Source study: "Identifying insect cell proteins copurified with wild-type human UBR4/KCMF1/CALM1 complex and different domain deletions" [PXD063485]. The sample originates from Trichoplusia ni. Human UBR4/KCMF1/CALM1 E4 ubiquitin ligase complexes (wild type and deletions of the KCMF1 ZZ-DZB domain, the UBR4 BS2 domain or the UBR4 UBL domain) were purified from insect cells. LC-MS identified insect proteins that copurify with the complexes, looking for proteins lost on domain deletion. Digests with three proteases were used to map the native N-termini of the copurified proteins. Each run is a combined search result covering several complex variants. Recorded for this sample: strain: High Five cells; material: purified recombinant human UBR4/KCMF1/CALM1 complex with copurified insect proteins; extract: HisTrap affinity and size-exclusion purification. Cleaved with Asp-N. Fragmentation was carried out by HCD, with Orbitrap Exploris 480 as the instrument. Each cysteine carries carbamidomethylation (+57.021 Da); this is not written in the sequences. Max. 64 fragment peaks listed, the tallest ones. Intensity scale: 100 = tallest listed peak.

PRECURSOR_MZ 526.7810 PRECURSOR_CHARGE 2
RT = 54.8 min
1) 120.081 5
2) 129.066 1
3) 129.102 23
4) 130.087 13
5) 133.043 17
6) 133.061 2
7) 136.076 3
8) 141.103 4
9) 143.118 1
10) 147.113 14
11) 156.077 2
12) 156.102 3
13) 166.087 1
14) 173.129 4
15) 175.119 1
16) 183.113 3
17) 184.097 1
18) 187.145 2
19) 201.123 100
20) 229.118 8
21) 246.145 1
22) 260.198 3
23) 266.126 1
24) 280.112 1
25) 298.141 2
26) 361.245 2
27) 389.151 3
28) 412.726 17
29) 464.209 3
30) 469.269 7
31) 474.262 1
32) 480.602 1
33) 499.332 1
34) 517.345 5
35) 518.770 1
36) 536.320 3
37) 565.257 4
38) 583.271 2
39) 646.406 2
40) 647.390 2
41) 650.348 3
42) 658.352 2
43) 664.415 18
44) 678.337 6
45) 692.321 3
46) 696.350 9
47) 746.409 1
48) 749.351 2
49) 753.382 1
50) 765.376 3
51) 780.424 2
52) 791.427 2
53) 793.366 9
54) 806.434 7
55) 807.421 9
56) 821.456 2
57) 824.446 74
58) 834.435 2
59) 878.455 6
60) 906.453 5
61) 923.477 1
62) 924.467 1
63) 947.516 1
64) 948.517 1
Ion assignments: {"120.08": "imm. F", "129.10": "y1-H2O", "130.09": "y1-NH3", "133.04": "imm. C(cam)", "147.11": "y1", "201.12": "a2", "229.12": "b2", "260.20": "y2", "361.25": "y3", "389.15": "b3", "412.73": "y6^2+", "464.21": "CFR internal", "469.27": "y7^2+", "499.33": "y4-H2O", "517.35": "y4", "565.26": "CFRT internal", "646.41": "y5-H2O", "647.39": "y5-NH3", "664.42": "y5", "692.32": "b5", "765.38": "a6", "793.37": "b6", "806.43": "y6-H2O", "807.42": "y6-NH3", "824.45": "y6", "878.46": "a7", "906.45": "b7"}
Matches: {"DICFRTLK": "99%"}
Mods: only the fixed ones
Elemental formula: C46H77N13O13S
Monoisotopic mass: 1051.5485 Da
Explained intensity: 83%
Bond coverage: 7 of 7
Precursor neutral mass: 1051.547 Da
Specificity: one end was not made by the enzyme
Order not shown by the fragments: none